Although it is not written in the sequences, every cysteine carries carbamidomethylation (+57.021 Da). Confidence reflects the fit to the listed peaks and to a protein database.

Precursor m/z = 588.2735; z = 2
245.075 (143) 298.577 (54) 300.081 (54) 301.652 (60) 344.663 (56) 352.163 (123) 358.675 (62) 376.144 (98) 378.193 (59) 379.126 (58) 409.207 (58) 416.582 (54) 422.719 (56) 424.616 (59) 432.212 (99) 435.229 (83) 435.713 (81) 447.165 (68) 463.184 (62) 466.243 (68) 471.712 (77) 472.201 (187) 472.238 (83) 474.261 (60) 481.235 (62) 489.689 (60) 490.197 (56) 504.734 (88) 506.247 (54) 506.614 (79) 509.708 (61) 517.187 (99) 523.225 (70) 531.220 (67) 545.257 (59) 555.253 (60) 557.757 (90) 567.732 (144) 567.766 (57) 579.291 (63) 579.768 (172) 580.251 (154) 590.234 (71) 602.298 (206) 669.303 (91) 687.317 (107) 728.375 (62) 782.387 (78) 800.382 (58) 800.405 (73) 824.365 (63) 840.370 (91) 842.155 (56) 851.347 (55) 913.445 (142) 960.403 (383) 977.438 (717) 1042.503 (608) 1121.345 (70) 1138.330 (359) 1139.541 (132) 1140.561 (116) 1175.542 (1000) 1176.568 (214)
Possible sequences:
1) TPHVDHINQD | 0.99
Mods: none | Molecular formula: C49H74N16O18 | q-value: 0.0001 | From protein: Succinyl-CoA:coenzyme A transferase (CCNA_03840, A0A0H3CG62) | Residues: 429-438 | Peptide ends: one end was not made by the enzyme | Residues whose order the peaks leave open: T1-P2, D5-H6, N8-Q9
Matched peaks: 245.075 y2-NH3, 376.144 y3, 435.229 b4, 472.201 y4-NH3, 579.768 prec-NH3^2, 669.303 b6-H2O, 687.317 b6, 782.387 b7-H2O, 800.405 b7, 840.370 y7, 960.403 y8-NH3, 977.438 y8, 1042.503 b9, 1175.542 prec

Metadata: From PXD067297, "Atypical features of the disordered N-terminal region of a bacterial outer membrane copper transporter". Species of origin: Caulobacter vibrioides NA1000. The sample: strain: NA1000; medium: PYE. The digest was prepared with trypsin. Data were collected on timsTOF Pro.